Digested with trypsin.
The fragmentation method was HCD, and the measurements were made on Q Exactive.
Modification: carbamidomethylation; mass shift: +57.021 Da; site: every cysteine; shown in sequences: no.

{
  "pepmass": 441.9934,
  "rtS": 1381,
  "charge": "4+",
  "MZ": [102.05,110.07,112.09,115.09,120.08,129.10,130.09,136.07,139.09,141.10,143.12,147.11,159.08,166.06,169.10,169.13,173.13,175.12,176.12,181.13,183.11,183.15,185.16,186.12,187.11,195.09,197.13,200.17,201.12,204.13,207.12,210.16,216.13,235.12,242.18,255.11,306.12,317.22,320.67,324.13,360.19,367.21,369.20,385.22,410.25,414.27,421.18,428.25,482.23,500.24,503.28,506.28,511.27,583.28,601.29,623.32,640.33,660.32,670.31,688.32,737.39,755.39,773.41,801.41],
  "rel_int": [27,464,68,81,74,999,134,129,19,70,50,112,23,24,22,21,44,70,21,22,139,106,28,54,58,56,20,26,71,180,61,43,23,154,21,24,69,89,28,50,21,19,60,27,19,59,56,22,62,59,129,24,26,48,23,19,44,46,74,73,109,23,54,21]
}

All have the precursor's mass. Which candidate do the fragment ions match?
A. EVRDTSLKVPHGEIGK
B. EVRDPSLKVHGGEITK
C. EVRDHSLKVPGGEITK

A.

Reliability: 99%
Peak labels:
mz,ion
102.05,a1
110.07,H immonium
112.09,R-NH3 immonium
129.10,y1-H2O
130.09,y1-NH3
147.11,y1
169.13,VP-CO internal
186.12,y2-H2O
187.11,y2-NH3
195.09,HG internal
197.13,VP internal
201.12,a2
204.13,y2
207.12,PH-CO internal
235.12,PH internal
242.18,LK internal
306.12,HGE-H2O internal
317.22,y3
320.67,y6++
324.13,HGE internal
360.19,y7-H2O++
367.21,b3-H2O
369.20,y7++
385.22,b3
421.18,PHGE internal
482.23,b4-H2O
500.24,b4
503.28,y5
506.28,b9-NH3++
583.28,b5-H2O
601.29,b5
623.32,y6-NH3
640.33,y6
660.32,a6
670.31,b6-H2O
688.32,b6
737.39,y7